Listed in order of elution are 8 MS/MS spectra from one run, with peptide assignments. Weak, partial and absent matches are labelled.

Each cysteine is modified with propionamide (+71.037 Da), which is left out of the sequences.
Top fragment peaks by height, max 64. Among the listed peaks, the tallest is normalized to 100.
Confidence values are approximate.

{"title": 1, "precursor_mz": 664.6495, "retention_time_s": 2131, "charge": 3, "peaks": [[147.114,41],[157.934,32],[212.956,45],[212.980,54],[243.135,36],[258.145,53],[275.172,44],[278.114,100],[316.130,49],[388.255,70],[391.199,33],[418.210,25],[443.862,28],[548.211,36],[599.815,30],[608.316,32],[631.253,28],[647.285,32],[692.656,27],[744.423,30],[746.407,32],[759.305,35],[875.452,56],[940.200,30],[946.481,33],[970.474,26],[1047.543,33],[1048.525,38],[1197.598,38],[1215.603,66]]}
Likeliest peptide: CGGTSATQPATAETQAIADK (prob. 90%)
Matched peaks:
y1: 147.114
b6: 548.211
y12++: 608.316
b7-H2O: 631.253
y7: 746.407
b8-H2O: 759.305
y8: 875.452
y9: 946.481
y10: 1047.543
y12-H2O: 1197.598
y12: 1215.603

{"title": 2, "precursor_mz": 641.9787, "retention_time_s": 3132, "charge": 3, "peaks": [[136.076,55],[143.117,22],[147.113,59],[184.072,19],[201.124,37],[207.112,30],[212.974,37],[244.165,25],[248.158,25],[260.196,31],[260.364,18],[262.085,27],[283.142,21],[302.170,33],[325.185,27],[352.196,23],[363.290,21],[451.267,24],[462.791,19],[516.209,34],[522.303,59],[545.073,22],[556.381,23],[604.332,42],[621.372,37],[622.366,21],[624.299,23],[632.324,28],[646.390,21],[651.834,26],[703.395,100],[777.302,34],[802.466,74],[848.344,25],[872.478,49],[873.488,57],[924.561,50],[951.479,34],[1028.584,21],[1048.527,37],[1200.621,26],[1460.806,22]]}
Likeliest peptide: DSDKEMAANSAVVQDITK via the M+2 peak (prob. 90%)
Matched peaks:
y1: 147.113
y2: 248.158
b10-H2O++: 516.209
y5: 604.332
y6: 703.395
b7: 777.302
y7: 802.466
b8: 848.344
y8: 873.488

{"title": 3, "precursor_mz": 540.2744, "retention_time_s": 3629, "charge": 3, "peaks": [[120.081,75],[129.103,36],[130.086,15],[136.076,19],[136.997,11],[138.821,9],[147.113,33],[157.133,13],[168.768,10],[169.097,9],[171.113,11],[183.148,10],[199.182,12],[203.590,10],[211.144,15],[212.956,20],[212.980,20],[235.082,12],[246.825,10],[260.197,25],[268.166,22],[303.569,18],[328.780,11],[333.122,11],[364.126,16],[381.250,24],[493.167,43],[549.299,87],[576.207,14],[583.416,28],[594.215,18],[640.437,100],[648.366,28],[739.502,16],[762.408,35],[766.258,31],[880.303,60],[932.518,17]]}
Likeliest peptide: HN[Ammonia-loss]EETGDNVGPLIIK (prob. 75%)
Matched peaks:
y1-H2O: 129.103
y1-NH3: 130.086
y1: 147.113
PL-CO internal: 183.148
PL internal: 211.144
b2: 235.082
y2: 260.197
GPL internal: 268.166
b3: 364.126
GPLI internal: 381.250
b4: 493.167
b5-H2O: 576.207
y5: 583.416
b5: 594.215
y6: 640.437
y7: 739.502
b7: 766.258
b8: 880.303

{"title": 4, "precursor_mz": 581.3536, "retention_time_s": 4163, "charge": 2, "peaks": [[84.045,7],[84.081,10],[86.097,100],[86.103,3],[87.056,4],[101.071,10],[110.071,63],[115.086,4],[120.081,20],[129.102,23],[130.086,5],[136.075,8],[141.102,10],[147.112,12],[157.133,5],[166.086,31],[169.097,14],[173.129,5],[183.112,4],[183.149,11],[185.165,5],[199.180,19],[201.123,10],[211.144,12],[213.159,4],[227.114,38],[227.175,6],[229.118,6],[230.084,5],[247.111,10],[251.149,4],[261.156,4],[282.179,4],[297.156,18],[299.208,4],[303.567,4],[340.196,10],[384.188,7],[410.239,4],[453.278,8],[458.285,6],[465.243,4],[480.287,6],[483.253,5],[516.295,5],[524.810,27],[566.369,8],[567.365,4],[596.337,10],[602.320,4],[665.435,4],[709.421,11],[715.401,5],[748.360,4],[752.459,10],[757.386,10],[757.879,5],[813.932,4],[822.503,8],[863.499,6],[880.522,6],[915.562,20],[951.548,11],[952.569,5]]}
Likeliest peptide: IPAQSVILLHA (prob. 99%)
Matched peaks:
imm. Q-NH3: 84.045
imm. L/I: 86.097
imm. Q: 101.071
imm. H: 110.071
PA-CO internal: 141.102
PA internal: 169.097
a2: 183.149
VI-CO internal: 185.165
IL-CO internal: 199.180
b2: 211.144
VI internal: 213.159
y2: 227.114
IL internal: 227.175
LH internal: 251.149
b3: 282.179
PAQ internal: 297.156
y3: 340.196
PAQS internal: 384.188
b4: 410.239
y4: 453.278
PAQSV internal: 483.253
y10-NH3++: 516.295
y10++: 524.810
y5: 566.369
b6: 596.337
y6: 665.435
b7: 709.421
y7: 752.459
b8: 822.503
y8-NH3: 863.499
y8: 880.522
y9: 951.548

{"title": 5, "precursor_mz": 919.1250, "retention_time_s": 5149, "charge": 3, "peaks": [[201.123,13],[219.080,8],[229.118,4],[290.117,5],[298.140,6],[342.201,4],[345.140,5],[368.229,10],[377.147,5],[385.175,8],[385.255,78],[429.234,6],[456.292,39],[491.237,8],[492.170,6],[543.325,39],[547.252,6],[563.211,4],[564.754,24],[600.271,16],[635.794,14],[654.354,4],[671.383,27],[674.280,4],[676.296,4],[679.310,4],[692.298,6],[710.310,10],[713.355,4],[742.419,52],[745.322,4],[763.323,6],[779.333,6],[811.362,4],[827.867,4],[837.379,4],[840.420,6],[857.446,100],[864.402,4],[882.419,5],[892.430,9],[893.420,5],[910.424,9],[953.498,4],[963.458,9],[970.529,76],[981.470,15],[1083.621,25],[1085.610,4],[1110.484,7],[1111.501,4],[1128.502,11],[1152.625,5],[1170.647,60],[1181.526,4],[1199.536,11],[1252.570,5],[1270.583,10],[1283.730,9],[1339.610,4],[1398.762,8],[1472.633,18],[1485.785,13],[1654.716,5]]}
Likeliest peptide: VAGTW[Dioxidation]YSLAM[Oxidation]AASDISLLDAQSAPLR (prob. 85%)
Matched peaks:
SL internal: 201.123
AM[Oxidation] internal: 219.080
DI internal: 229.118
AM[Oxidation]A internal: 290.117
LLD internal: 342.201
AASD internal: 345.140
y3-NH3: 368.229
GTW[Dioxidation] internal: 377.147
y3: 385.255
DISL internal: 429.234
y4: 456.292
y5: 543.325
b5: 547.252
y6-NH3: 654.354
y6: 671.383
b6-H2O: 692.298
b6: 710.310
y7: 742.419
b7-H2O: 779.333
y8-NH3: 840.420
y8: 857.446
b8-H2O: 892.430
b8: 910.424
y9-NH3: 953.498
b9-H2O: 963.458
y9: 970.529
b9: 981.470
y10: 1083.621
b10-H2O: 1110.484
b10: 1128.502
y11-H2O: 1152.625
y11: 1170.647
b11-H2O: 1181.526
b11: 1199.536
b12-H2O: 1252.570
b12: 1270.583
y12: 1283.730
b13-H2O: 1339.610
y13: 1398.762
b14: 1472.633
y14: 1485.785

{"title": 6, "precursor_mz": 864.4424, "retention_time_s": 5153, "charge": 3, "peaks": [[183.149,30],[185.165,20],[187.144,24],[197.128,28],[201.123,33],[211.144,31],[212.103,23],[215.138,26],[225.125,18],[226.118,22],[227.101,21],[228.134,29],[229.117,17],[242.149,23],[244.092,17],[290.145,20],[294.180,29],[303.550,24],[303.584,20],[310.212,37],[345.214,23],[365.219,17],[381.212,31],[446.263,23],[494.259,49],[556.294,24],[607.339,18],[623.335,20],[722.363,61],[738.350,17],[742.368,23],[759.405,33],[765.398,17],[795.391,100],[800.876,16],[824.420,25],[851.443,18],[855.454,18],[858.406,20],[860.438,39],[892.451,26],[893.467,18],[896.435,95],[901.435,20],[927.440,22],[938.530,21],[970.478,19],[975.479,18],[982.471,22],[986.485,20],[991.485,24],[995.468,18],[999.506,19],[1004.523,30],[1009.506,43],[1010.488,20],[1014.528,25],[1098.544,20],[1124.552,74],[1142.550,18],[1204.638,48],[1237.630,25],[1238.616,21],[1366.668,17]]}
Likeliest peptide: LTLVCSTAPGPLELDLTGDLESFK via the M+1 peak (prob. 90%)
Matched peaks:
a2: 187.144
b2-H2O: 197.128
b2: 215.138
APG internal: 226.118
y2: 294.180
b3-H2O: 310.212
PGPL internal: 365.219
y3: 381.212
PGPLE internal: 494.259
PGPLEL internal: 607.339
y5: 623.335
y7: 795.391
b8: 860.438
y17-H2O++: 892.451
y8: 896.435
y19-H2O++: 986.485
y9: 1009.506
b10: 1014.528
y10: 1124.552
y11: 1237.630
y12: 1366.668

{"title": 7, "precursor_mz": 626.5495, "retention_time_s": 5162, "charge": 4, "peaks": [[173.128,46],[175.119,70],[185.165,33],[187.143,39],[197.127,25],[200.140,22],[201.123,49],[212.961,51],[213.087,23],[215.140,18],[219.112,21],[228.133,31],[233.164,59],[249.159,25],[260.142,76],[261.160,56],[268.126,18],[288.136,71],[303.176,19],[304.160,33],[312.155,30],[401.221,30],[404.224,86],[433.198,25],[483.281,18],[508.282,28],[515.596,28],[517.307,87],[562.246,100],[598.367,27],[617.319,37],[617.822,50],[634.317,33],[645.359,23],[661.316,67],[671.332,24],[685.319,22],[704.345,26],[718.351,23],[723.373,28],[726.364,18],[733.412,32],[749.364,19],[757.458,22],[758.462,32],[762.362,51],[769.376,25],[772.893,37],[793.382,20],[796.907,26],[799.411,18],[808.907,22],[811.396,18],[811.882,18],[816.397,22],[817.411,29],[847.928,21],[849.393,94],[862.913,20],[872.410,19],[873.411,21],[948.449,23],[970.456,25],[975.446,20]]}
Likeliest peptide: CLIYPAHDYHGLTVSTVEEER (prob. 99%)
Matched peaks:
y1: 175.119
a2: 260.142
b2: 288.136
y2: 304.160
b3: 401.221
y3: 433.198
y4: 562.246
y5: 661.316
y6: 762.362
b13-H2O++: 769.376
y7: 849.393
y8: 948.449
y17++: 970.456

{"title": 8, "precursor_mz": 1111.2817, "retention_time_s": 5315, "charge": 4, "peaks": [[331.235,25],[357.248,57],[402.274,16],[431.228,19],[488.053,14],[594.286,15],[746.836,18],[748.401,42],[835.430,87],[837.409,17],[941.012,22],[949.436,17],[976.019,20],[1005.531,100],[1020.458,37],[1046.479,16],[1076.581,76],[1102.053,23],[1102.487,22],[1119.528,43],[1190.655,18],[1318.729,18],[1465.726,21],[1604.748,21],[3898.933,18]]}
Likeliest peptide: YLSQEEAQAVDQELFNEYQFSVDQLM[Oxidation]ELAGLSCATAIAK via the M+2 peak (prob. 85%)
Matched peaks:
y3: 331.235
y4: 402.274
y7: 748.401
y8: 835.430
b8: 949.436
y10: 1005.531
b9: 1020.458
y11: 1076.581
b10-NH3: 1102.487
b10: 1119.528
y13: 1318.729
y14: 1465.726
b14: 1604.748

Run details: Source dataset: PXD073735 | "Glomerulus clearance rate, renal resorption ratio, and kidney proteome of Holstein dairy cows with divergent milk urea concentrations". The sample analysed here came from Bos taurus. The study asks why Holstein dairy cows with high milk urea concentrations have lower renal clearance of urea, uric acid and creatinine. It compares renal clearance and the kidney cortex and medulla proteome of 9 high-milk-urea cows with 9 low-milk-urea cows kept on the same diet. Recorded for this sample: strain: German Holstein; material: kidney cortex and medulla; medium: total mixed ration, 15% crude protein. Digestion of the proteins employed trypsin. MS/MS acquired on Q Exactive HF.